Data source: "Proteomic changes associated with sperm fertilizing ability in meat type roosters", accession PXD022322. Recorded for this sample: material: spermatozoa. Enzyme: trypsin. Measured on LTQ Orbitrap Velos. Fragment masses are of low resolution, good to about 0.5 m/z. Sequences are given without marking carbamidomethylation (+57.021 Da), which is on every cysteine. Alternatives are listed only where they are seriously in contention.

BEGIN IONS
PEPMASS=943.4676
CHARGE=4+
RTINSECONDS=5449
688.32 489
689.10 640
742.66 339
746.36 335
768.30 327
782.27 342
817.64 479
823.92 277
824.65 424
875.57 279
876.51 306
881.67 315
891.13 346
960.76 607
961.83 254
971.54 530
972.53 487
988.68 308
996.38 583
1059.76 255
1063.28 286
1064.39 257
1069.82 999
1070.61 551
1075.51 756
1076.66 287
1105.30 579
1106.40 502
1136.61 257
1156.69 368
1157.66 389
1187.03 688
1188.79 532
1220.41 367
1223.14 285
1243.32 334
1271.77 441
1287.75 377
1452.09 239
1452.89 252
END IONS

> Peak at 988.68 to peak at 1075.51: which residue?
The observed gap, 86.83, agrees with the residue mass of serine (S), 87.03.

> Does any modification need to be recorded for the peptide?
Nope.

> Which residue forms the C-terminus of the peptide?
K, lysine.

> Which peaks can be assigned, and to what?
y13++	742.66
y6	746.36
b13++	782.27
b14++	817.64
y14++	823.92
y7	875.57
y15++	881.67
b15++	891.13
y17++	960.76
y8	988.68
y18++	996.38
b19++	1063.28
y19++	1069.82
y9	1075.51
y9 isotope	1076.66
y20++	1105.30
b10	1156.69
y10	1188.79
b11	1271.77
y11	1287.75

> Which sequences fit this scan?
  ITFCSVIHVVDKYAFAASDYPVVLSLENHCSTK	99%

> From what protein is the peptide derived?
1-phosphatidylinositol 4,5-bisphosphate phosphodiesterase zeta-1 (PLCZ1, Q2VRL0), residues 225 to 257.